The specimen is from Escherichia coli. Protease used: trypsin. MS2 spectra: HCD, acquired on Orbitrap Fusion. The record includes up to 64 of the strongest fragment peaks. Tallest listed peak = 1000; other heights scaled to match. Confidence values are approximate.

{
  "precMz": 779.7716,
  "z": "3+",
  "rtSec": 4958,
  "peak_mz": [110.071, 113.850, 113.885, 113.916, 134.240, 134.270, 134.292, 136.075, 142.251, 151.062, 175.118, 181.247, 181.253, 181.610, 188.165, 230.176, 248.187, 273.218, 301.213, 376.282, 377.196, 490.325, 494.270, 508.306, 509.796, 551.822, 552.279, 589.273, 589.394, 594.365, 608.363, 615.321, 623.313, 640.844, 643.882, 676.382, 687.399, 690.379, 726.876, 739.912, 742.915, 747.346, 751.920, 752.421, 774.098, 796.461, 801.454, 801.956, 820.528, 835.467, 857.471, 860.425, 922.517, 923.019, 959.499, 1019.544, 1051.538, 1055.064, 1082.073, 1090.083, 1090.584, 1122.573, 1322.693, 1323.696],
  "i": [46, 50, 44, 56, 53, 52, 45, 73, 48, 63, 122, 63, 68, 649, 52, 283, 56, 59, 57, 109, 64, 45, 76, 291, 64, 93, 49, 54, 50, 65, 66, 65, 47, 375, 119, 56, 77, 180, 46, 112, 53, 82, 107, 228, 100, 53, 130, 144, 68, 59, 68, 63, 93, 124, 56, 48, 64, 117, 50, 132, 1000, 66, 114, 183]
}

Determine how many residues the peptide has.
A total of 18 residues.

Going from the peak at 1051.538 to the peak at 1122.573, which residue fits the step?
gap=71.035; residue=alanine (A); residue mass=71.037

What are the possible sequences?
[+229.1629]-AANK[+229.1629]GDSLASEVIEYVGR
How sure: 0.99

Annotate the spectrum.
{"immonium Y": 136.08, "y1": 175.12, "a1": 273.22, "b1": 301.21, "y4": 494.27, "b6²⁺": 508.31, "b7²⁺": 551.82, "b8²⁺": 608.36, "y5": 623.31, "b9²⁺": 643.88, "b10²⁺": 687.40, "b11-H2O²⁺": 742.92, "b11²⁺": 751.92, "parent-NH3³⁺": 774.10, "b12²⁺": 801.45, "b12²⁺ 13C": 801.96, "y7": 835.47, "b14²⁺": 922.52, "b14²⁺ 13C": 923.02, "y9": 1051.54, "b17²⁺": 1082.07, "y10": 1122.57, "y12": 1322.69, "y12 13C": 1323.70}

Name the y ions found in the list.
y1, y4, y5, y7, y9, y10 and y12.